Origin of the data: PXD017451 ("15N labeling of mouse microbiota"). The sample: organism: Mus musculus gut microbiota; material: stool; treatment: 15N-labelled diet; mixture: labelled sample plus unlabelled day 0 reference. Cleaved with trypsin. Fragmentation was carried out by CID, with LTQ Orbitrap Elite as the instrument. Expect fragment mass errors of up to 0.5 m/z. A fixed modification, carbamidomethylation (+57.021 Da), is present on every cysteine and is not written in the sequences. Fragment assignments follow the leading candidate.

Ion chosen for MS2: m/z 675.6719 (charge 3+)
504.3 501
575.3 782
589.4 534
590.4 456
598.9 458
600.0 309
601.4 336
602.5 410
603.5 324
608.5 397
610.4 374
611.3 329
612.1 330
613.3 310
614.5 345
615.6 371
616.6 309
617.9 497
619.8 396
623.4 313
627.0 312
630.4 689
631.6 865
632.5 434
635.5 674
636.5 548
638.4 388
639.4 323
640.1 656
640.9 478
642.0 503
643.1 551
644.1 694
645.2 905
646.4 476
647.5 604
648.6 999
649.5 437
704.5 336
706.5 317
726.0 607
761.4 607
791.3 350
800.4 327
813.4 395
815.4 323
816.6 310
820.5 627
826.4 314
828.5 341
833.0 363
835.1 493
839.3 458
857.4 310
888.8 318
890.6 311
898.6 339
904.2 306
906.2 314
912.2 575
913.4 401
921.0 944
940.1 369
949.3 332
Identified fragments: 504.3 = y4 | 575.3 = y5 | 706.5 = y6 | 726.0 = b12++ | 761.4 = b13++ | 820.5 = y7 | 835.1 = b14++ | 921.0 = y15++ | 940.1 = b16++
Best hit: ALYPHMTVYENMAFPLK
Posterior probability: 99%
Mods: none
Error: +1.9 ppm
Neutral mass: 2023.994 Da
Stretches of unproven order: A1-L2, Y3-E10, P15-L16